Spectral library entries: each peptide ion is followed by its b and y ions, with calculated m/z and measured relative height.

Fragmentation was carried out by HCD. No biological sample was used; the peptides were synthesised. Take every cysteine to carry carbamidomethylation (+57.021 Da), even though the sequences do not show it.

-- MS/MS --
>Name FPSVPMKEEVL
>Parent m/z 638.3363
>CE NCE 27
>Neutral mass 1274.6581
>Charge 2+
Mz = 845.444, relInt = 100, annotation = y(7)
Mz = 1031.544, relInt = 68, annotation = y(9)
Mz = 564.802, relInt = 35, annotation = y(10)^2
Mz = 245.128, relInt = 28, annotation = b(2)
Mz = 431.229, relInt = 23, annotation = b(4)
Mz = 572.789, relInt = 23, annotation = b(10)^2
Mz = 132.102, relInt = 16, annotation = y(1)
Mz = 1045.502, relInt = 16, annotation = b(9)
Mz = 332.160, relInt = 14, annotation = b(3)
Mz = 523.255, relInt = 13, annotation = b(9)^2
Mz = 423.225, relInt = 12, annotation = y(7)^2
Mz = 231.170, relInt = 10, annotation = y(2)
Mz = 1144.571, relInt = 10, annotation = b(10)
Mz = 1128.597, relInt = 7, annotation = y(10)
Mz = 659.322, relInt = 4, annotation = b(6)
Mz = 916.460, relInt = 3, annotation = b(8)

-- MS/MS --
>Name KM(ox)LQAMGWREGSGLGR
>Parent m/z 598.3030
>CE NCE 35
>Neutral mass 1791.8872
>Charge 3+
Mz = 759.386, relInt = 100, annotation = y(14)^2
Mz = 702.844, relInt = 44, annotation = y(13)^2
Mz = 175.119, relInt = 38, annotation = y(1)
Mz = 638.814, relInt = 36, annotation = y(12)^2
Mz = 832.903, relInt = 22, annotation = y(15)^2
Mz = 603.296, relInt = 17, annotation = y(11)^2
Mz = 537.776, relInt = 12, annotation = y(10)^2
Mz = 546.299, relInt = 12, annotation = y(6)
Mz = 195.114, relInt = 11, annotation = b(3)^2
Mz = 675.342, relInt = 9, annotation = y(7)
Mz = 276.138, relInt = 6, annotation = b(2)
Mz = 776.379, relInt = 4, annotation = b(7)
Mz = 232.140, relInt = 3, annotation = y(2)
Mz = 416.225, relInt = 3, annotation = y(8)^2
Mz = 338.175, relInt = 2, annotation = y(7)^2
Mz = 402.246, relInt = 2, annotation = y(4)
Mz = 509.265, relInt = 2, annotation = y(9)^2

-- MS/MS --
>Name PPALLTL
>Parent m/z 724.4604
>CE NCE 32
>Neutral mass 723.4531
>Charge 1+
Mz = 379.234, relInt = 100, annotation = b(4)
Mz = 492.318, relInt = 78, annotation = b(5)
Mz = 266.150, relInt = 45, annotation = b(3)
Mz = 593.366, relInt = 26, annotation = b(6)
Mz = 627.408, relInt = 20, annotation = y(6)
Mz = 195.113, relInt = 10, annotation = b(2)
Mz = 233.150, relInt = 6, annotation = y(2)
Mz = 346.234, relInt = 2, annotation = y(3)
Mz = 459.318, relInt = 1, annotation = y(4)

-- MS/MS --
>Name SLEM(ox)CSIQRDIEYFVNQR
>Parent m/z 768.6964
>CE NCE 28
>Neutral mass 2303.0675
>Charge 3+
Mz = 1052.483, relInt = 100, annotation = y(16)^2
Mz = 826.421, relInt = 90, annotation = y(6)
Mz = 914.444, relInt = 88, annotation = y(14)^2
Mz = 955.463, relInt = 83, annotation = y(7)
Mz = 663.357, relInt = 77, annotation = y(5)
Mz = 987.962, relInt = 73, annotation = y(15)^2
Mz = 201.123, relInt = 72, annotation = b(2)
Mz = 618.771, relInt = 62, annotation = b(10)^2
Mz = 516.289, relInt = 56, annotation = y(4)
Mz = 834.429, relInt = 54, annotation = y(13)^2
Mz = 734.371, relInt = 48, annotation = y(11)^2
Mz = 670.341, relInt = 38, annotation = y(10)^2
Mz = 417.220, relInt = 35, annotation = y(3)
Mz = 330.166, relInt = 27, annotation = b(3)
Mz = 790.913, relInt = 25, annotation = y(12)^2
Mz = 739.834, relInt = 23, annotation = b(12)^2
Mz = 477.201, relInt = 16, annotation = b(4)
Mz = 675.313, relInt = 16, annotation = b(11)^2
Mz = 413.714, relInt = 11, annotation = y(6)^2
Mz = 561.258, relInt = 10, annotation = b(9)^2
Mz = 821.366, relInt = 10, annotation = b(13)^2
Mz = 1068.547, relInt = 9, annotation = y(8)
Mz = 175.119, relInt = 8, annotation = y(1)
Mz = 332.182, relInt = 8, annotation = y(5)^2
Mz = 1236.535, relInt = 8, annotation = b(10)
Mz = 1183.574, relInt = 6, annotation = y(9)
Mz = 303.178, relInt = 5, annotation = y(2)
Mz = 637.232, relInt = 5, annotation = b(5)
Mz = 965.407, relInt = 4, annotation = b(8)
Mz = 1349.619, relInt = 4, annotation = b(11)
Mz = 1478.661, relInt = 4, annotation = b(12)
Mz = 724.264, relInt = 2, annotation = b(6)
Mz = 837.348, relInt = 2, annotation = b(7)
Mz = 894.900, relInt = 2, annotation = b(14)^2

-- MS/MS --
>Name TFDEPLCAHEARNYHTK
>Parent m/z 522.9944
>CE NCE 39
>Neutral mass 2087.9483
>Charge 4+
Mz = 147.113, relInt = 100, annotation = y(1)
Mz = 693.820, relInt = 80, annotation = y(11)^2
Mz = 798.889, relInt = 58, annotation = y(13)^2
Mz = 248.160, relInt = 54, annotation = y(2)
Mz = 750.362, relInt = 49, annotation = y(12)^2
Mz = 613.805, relInt = 41, annotation = y(10)^2
Mz = 578.286, relInt = 34, annotation = y(9)^2
Mz = 249.123, relInt = 28, annotation = b(2)
Mz = 889.464, relInt = 25, annotation = y(7)
Mz = 532.928, relInt = 22, annotation = y(13)^3
Mz = 1018.506, relInt = 21, annotation = y(8)
Mz = 662.326, relInt = 20, annotation = y(5)
Mz = 1155.565, relInt = 15, annotation = y(9)
Mz = 1226.603, relInt = 12, annotation = y(10)
Mz = 364.150, relInt = 11, annotation = b(3)
Mz = 385.219, relInt = 11, annotation = y(3)
Mz = 445.236, relInt = 11, annotation = y(7)^2
Mz = 818.427, relInt = 9, annotation = y(6)

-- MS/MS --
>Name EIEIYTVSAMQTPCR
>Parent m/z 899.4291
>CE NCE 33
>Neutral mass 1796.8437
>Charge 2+
Mz = 950.418, relInt = 100, annotation = y(8)
Mz = 1313.598, relInt = 67, annotation = y(11)
Mz = 1150.534, relInt = 64, annotation = y(10)
Mz = 372.177, relInt = 62, annotation = b(3)
Mz = 1049.487, relInt = 38, annotation = y(9)
Mz = 792.349, relInt = 34, annotation = y(6)
Mz = 243.134, relInt = 33, annotation = b(2)
Mz = 432.202, relInt = 30, annotation = y(3)
Mz = 863.386, relInt = 28, annotation = y(7)
Mz = 533.250, relInt = 20, annotation = y(4)
Mz = 175.119, relInt = 16, annotation = y(1)
Mz = 661.309, relInt = 15, annotation = y(5)
Mz = 485.261, relInt = 13, annotation = b(4)
Mz = 1426.682, relInt = 13, annotation = y(12)
Mz = 648.324, relInt = 7, annotation = b(5)
Mz = 749.372, relInt = 5, annotation = b(6)

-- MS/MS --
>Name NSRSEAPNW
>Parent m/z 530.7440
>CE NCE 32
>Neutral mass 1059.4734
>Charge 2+
Mz = 645.295, relInt = 100, annotation = b(6)
Mz = 856.391, relInt = 65, annotation = b(8)
Mz = 574.258, relInt = 45, annotation = b(5)
Mz = 205.097, relInt = 20, annotation = y(1)
Mz = 416.193, relInt = 20, annotation = y(3)
Mz = 319.140, relInt = 8, annotation = y(2)
Mz = 371.678, relInt = 7, annotation = b(7)^2
Mz = 358.183, relInt = 5, annotation = b(3)
Mz = 742.348, relInt = 4, annotation = b(7)
Mz = 323.151, relInt = 2, annotation = b(6)^2
Mz = 445.215, relInt = 2, annotation = b(4)
Mz = 487.230, relInt = 2, annotation = y(4)
Mz = 859.406, relInt = 1, annotation = y(7)

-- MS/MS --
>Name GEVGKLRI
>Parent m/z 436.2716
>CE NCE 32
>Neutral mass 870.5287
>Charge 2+
Mz = 586.404, relInt = 100, annotation = y(5)
Mz = 685.472, relInt = 46, annotation = y(6)
Mz = 187.071, relInt = 45, annotation = b(2)
Mz = 343.240, relInt = 37, annotation = y(6)^2
Mz = 401.287, relInt = 18, annotation = y(3)
Mz = 293.705, relInt = 14, annotation = y(5)^2
Mz = 529.382, relInt = 10, annotation = y(4)
Mz = 370.724, relInt = 7, annotation = b(7)^2
Mz = 288.203, relInt = 6, annotation = y(2)
Mz = 407.761, relInt = 5, annotation = y(7)^2
Mz = 265.195, relInt = 3, annotation = y(4)^2
Mz = 286.140, relInt = 3, annotation = b(3)